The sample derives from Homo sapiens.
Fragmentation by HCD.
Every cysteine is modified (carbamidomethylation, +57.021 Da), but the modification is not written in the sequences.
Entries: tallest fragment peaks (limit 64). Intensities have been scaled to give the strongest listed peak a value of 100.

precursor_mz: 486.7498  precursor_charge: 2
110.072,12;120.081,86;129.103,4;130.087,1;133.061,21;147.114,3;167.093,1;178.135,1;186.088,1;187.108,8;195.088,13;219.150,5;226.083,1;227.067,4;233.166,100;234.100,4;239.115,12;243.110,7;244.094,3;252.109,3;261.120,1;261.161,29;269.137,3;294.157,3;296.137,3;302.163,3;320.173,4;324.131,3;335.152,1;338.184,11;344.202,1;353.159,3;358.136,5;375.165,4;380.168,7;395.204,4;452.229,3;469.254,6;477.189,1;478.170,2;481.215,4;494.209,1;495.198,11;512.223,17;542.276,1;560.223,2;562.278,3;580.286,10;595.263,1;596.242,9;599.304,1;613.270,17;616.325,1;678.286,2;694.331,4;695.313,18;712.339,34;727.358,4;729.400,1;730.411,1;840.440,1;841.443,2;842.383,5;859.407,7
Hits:
1) LFVTHGGQN (0.99)
Mods: none
Chemical formula: C43H65N13O13
Mass error: +2.6 ppm
Bond coverage: 7 of 8
Measured neutral mass: 971.485 Da
Order taken from the database: none
Assigned peaks:
110.072,12 <imm. H>;120.081,86 <imm. F>;129.103,4 <unknown>;130.087,1 <unknown>;133.061,21 <y(1)>;147.114,3 <unknown>;167.093,1 <internal HG-CO>;178.135,1 <unknown>;186.088,1 <internal GQ>;187.108,8 <unknown>;195.088,13 <internal HG>;219.150,5 <unknown>;226.083,1 <unknown>;227.067,4 <unknown>;233.166,100 <a(2)>;234.100,4 <unknown>;239.115,12 <internal TH>;243.110,7 <y(2)-H2O>;244.094,3 <y(2)-NH3>;252.109,3 <internal HGG>;261.120,1 <y(2)>;261.161,29 <b(2)>;269.137,3 <unknown>;294.157,3 <unknown>;296.137,3 <internal THG>;302.163,3 <unknown>;320.173,4 <internal VTH-H2O>;324.131,3 <unknown>;335.152,1 <unknown>;338.184,11 <internal VTH>;344.202,1 <unknown>;353.159,3 <internal THGG>;358.136,5 <y(4)-NH3>;375.165,4 <y(4)>;380.168,7 <internal HGGQ>;395.204,4 <internal VTHG>;452.229,3 <unknown>;469.254,6 <unknown>;477.189,1 <unknown>;478.170,2 <unknown>;481.215,4 <unknown>;494.209,1 <unknown>;495.198,11 <y(5)-NH3>;512.223,17 <y(5)>;542.276,1 <unknown>;560.223,2 <unknown>;562.278,3 <unknown>;580.286,10 <unknown>;595.263,1 <y(6)-H2O>;596.242,9 <y(6)-NH3>;599.304,1 <unknown>;613.270,17 <y(6)>;616.325,1 <unknown>;678.286,2 <unknown>;694.331,4 <y(7)-H2O>;695.313,18 <y(7)-NH3>;712.339,34 <y(7)>;727.358,4 <unknown>;729.400,1 <unknown>;730.411,1 <unknown>;840.440,1 <b(8)>;841.443,2 <unknown>;842.383,5 <y(8)-NH3>;859.407,7 <y(8)>